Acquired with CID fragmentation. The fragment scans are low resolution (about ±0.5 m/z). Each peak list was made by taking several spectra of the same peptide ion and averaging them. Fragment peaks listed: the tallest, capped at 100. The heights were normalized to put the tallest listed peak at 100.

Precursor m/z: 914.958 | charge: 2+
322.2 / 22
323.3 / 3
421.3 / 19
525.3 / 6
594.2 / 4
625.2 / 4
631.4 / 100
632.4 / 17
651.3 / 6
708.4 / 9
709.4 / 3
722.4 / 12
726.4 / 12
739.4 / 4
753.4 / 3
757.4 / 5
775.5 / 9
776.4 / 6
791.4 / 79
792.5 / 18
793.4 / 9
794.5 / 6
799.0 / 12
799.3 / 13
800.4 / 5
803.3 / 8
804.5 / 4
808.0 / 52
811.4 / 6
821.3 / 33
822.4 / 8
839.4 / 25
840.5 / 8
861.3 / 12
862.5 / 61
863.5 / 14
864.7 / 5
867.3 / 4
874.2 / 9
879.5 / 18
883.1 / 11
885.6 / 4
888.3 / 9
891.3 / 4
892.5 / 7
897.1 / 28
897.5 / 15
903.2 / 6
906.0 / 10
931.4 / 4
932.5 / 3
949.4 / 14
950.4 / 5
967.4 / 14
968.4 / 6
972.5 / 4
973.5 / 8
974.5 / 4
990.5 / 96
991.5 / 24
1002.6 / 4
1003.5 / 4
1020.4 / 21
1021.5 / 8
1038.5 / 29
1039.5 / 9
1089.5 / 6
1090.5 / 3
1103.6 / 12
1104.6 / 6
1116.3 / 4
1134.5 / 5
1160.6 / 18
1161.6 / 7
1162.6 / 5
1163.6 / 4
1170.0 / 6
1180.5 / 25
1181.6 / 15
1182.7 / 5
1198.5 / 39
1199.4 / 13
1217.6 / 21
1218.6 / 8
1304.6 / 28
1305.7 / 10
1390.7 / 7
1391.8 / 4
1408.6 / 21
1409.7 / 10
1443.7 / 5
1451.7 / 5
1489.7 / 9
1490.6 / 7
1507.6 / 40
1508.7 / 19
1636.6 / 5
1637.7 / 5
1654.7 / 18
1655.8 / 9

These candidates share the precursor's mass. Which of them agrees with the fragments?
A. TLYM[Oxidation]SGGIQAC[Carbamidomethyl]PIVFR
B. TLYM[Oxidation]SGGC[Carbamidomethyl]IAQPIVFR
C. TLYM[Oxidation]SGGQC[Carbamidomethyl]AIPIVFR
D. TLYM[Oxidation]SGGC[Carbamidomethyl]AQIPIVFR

A.

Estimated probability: 99%
Peak assignments: 322.2 y2, 421.3 y3, 525.3 b4, 594.2 b5-18, 631.4 y5, 632.4 y5 M+1, 651.3 b6-18, 708.4 b7-18, 709.4 b7-18 M+1, 726.4 b7 or y13^2, 791.4 y6, 792.5 y6 M+1, 799.0 y14-18^2, 808.0 y14^2, 811.4 a8, 821.3 b8-18, 822.4 b8-18 M+1, 839.4 b8, 840.5 b8 M+1, 862.5 y7, 863.5 y7 M+1, 906.0 precursor-18^2, 949.4 b9-18, 967.4 b9, 968.4 b9 M+1, 972.5 y8-18, 973.5 y8-17, 974.5 y8-17 M+1, 990.5 y8, 991.5 y8 M+1, 1020.4 b10-18, 1038.5 b10, 1039.5 b10 M+1, 1103.6 y9, 1104.6 y9 M+1, 1160.6 y10, 1161.6 y10 M+1, 1180.5 b11-18, 1181.6 b11-18 M+1, 1198.5 b11, 1199.4 b11 M+1, 1217.6 y11, 1218.6 y11 M+1, 1304.6 y12, 1305.7 y12 M+1, 1390.7 b13-18, 1391.8 b13-18 M+1, 1408.6 b13, 1409.7 b13 M+1, 1451.7 y13, 1489.7 b14-18, 1507.6 b14, 1508.7 b14 M+1, 1654.7 b15, 1655.8 b15 M+1